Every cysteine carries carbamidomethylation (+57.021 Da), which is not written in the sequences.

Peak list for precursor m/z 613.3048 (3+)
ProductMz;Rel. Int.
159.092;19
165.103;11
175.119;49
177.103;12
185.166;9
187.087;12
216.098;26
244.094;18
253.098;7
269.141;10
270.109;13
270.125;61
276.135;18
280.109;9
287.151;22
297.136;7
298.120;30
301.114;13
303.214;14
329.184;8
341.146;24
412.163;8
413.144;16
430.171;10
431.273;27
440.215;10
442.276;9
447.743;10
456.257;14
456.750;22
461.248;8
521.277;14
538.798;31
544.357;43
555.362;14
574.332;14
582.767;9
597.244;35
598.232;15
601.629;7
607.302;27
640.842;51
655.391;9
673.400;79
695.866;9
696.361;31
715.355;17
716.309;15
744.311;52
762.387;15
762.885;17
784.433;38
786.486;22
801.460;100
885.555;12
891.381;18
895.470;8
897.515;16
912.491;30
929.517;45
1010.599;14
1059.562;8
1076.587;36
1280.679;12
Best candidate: QWDQGFFQQEIQKR (99%)
Chemical formula: C83H120N24O24 | Theoretical neutral mass: 1836.8907 Da | Explained intensity: 73% | Protein's organism: Chlamydomonas reinhardtii | Neutral mass: 1836.893 Da | Cleavage: one end was not made by the enzyme | Order taken from the database: Q1-W2, G5-F6
Explained peaks: {"y6": 801.460, "y5": 673.400, "b6-H2O": 744.311, "y10++": 640.842, "y1": 175.119, "y7": 929.517, "y4": 544.357, "y6-NH3": 784.433, "y8": 1076.587, "b5-H2O": 597.244, "y8++": 538.798, "y11-NH3++": 696.361, "b2-NH3": 298.120, "y7-NH3": 912.491, "precursor-H2O+++": 607.302, "y3": 431.273, "internal DQ-CO": 216.098, "a2": 287.151, "y7-NH3++": 456.750, "W immonium": 159.092, "internal DQ": 244.094, "internal FQ": 276.135, "b7-H2O": 891.381, "y12++ M+1": 762.885, "b3-NH3": 413.144, "b5-NH3": 598.232, "y12++": 762.387, "y7-H2O++": 456.257, "y2": 303.214, "internal DQG": 301.114, "y10": 1280.679, "b3": 430.171, "y11-H2O++": 695.866, "y5-H2O": 655.391, "y8-NH3": 1059.562, "b3-H2O": 412.163, "b2-H2O": 297.136}

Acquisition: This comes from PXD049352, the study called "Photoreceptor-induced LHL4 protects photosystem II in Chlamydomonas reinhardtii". The sample was taken from Chlamydomonas reinhardtii. enzyme=trypsin. Measurements were performed with Orbitrap Exploris 480 as the instrument.